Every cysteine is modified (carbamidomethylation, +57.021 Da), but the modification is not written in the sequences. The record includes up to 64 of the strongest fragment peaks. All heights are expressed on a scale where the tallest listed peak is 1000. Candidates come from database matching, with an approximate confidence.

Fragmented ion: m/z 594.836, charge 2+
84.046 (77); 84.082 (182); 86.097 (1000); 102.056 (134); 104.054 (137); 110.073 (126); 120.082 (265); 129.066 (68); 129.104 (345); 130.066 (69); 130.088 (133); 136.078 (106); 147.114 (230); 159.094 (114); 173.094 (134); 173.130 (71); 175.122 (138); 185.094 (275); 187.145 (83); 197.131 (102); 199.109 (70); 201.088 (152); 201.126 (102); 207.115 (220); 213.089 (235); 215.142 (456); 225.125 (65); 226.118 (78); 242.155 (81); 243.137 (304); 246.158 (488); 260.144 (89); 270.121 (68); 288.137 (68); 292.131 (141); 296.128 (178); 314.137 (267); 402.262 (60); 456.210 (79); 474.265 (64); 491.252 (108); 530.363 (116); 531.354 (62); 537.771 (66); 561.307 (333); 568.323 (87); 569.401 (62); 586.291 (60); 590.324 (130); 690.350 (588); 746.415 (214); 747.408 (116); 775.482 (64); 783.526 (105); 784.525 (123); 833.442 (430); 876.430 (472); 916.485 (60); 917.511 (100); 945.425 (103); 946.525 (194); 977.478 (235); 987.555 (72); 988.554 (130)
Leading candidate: ELLSGVVDQTK 99%
Mods: none; Formula: C51H89N13O19; Theoretical neutral mass: 1187.6398 Da; Intensity explained: 36%; Cleavages seen: 6 of 10; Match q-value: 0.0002; Species: Homo sapiens
Peak assignments: {"immonium L/I": 86.10, "a2": 215.14, "y8": 833.44, "y1-H2O": 129.10, "b2": 243.14, "y1": 147.11, "y7": 746.42, "y9": 946.53, "immonium K-NH3": 84.08, "a1": 102.06, "y1-NH3": 130.09, "y5": 590.32, "y4": 491.25, "immonium E-H2O": 84.05, "b2-H2O": 225.13}

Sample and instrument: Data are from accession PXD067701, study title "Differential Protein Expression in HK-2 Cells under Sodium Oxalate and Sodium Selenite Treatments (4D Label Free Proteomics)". The specimen is from Homo sapiens. Digestion of the proteins employed trypsin. Acquisition: HCD on Q Exactive.